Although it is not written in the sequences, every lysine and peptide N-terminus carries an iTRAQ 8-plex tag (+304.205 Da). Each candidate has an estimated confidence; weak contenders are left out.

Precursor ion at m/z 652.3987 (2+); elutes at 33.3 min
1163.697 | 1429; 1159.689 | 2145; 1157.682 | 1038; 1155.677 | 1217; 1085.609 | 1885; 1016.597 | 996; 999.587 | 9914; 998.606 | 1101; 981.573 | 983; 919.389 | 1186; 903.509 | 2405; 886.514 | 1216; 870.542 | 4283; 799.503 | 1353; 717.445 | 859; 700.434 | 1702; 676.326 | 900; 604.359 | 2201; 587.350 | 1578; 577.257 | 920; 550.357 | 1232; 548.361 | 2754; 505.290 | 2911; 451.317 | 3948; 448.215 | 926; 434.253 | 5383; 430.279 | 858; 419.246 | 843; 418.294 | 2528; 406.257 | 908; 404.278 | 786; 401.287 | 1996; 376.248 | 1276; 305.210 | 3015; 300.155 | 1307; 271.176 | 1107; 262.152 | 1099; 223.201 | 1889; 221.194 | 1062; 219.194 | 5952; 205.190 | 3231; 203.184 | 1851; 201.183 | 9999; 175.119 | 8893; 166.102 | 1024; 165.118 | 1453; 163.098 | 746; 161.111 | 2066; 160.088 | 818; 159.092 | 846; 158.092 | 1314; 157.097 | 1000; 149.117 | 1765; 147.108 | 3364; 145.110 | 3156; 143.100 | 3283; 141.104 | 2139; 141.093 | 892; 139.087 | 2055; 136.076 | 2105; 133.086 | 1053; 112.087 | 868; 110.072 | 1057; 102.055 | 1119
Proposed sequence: EAVLGELLR (0.99)
PTMs: only the fixed ones
Elemental formula: C51[13C]7H102N15[15N]O17
Calculated monoisotopic mass: 1302.7814 Da
Matched intensity: 32%
Backbone bonds with an ion: 7 of 8
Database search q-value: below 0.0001
Precursor neutral mass: 1302.783 Da
Order not fixed by the main ion series: G5-E6
Ion assignments: 102.06 -> imm(E), 112.09 -> imm(R-NH3), 158.09 -> y(1)-NH3, 175.12 -> y(1), 271.18 -> y(2)-NH3, 300.16 -> int. LGE, 305.21 -> tag ion, 401.29 -> y(3), 406.26 -> a(1), 434.25 -> b(1), 505.29 -> b(2), 587.35 -> y(5), 604.36 -> b(3), 700.43 -> y(6), 717.45 -> b(4), 799.50 -> y(7), 870.54 -> y(8), 903.51 -> b(6), 1016.60 -> b(7)

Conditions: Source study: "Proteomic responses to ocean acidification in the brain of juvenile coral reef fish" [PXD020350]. The sample was sourced from Acanthochromis polyacanthus. Conditions of this sample: material: whole brain; time: juvenile, 5 weeks old; extract: protein, tryptic peptides, SCX fractionated; mixed channels: control and elevated CO2 (short-term, long-term, inter-generational) for sensitive and tolerant parental phenotypes. The enzyme used for digestion was trypsin. Measurements were performed with Q Exactive HF as the instrument.